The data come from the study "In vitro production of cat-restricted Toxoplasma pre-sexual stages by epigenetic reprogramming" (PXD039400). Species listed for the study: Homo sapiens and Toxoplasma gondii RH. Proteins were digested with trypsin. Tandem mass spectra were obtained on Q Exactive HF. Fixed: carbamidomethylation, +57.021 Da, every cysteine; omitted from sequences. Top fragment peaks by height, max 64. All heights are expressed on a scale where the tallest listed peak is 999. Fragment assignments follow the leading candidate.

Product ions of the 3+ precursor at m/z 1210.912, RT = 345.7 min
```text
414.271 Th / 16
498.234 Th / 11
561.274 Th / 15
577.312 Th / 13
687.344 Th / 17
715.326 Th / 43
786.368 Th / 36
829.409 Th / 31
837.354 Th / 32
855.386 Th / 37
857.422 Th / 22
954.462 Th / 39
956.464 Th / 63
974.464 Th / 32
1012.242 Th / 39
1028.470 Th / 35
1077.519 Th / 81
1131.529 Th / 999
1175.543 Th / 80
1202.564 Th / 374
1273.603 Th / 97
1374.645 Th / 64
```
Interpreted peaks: 561.27 (y4); 1131.53 (y10); 1202.56 (y11); 1273.60 (y12); 1374.65 (y13); 715.33 (b8); 786.37 (b9); 855.39 (b10-H2O); 954.46 (b11-H2O)
Matches:
1) EVASAGEAASVVELSQEVAEAAASTAAPSGPMTWAER (tentative)